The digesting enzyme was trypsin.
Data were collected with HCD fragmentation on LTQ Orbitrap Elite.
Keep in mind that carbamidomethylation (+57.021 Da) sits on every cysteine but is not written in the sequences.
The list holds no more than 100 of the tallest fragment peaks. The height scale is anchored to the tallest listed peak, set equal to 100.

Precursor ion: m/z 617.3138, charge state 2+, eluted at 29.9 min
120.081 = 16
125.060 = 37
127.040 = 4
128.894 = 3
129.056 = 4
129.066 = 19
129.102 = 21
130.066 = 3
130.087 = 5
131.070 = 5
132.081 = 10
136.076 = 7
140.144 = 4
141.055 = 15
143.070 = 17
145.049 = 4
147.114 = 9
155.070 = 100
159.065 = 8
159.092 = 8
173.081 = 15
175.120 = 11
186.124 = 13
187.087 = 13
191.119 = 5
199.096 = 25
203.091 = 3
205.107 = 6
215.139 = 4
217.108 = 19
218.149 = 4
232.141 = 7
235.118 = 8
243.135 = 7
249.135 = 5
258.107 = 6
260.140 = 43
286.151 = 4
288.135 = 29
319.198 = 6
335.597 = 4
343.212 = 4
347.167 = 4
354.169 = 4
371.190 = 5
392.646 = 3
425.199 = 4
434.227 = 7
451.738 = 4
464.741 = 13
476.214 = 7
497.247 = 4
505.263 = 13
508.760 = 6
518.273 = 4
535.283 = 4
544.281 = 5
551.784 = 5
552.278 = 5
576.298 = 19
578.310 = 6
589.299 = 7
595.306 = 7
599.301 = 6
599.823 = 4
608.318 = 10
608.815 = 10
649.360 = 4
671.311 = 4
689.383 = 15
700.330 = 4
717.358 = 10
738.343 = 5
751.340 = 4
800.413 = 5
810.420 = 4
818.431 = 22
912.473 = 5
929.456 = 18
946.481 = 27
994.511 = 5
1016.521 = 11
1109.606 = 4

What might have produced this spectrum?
{"TWQELAADTAK": "90%"}

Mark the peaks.
y1+ 147.11, y2+ 218.15, y3+ 319.20, y4+ 434.23, y5+ 505.26, y6+ 576.30, y7+ 689.38, y8+ 818.43, y9+ 946.48, b2+ 288.14, y1-H2O+ 129.10, y1-NH3+ 130.09, y8-H2O+ 800.41, y9-NH3+ 929.46, y9-H2O++ 464.74, a2+ 260.14, int AAD 258.11, int QEL 371.19, immonium W 159.09

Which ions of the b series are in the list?
b2.

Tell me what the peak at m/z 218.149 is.
You are looking at y2+ at m/z 218.149, which corresponds to the last 2 residues (AK), charge 1+.

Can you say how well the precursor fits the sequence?
Compared with the calculated m/z (617.3091), the error amounts to +7.6 ppm.

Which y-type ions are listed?
y1, y2, y3, y4, y5, y6, y7, y8 and y9.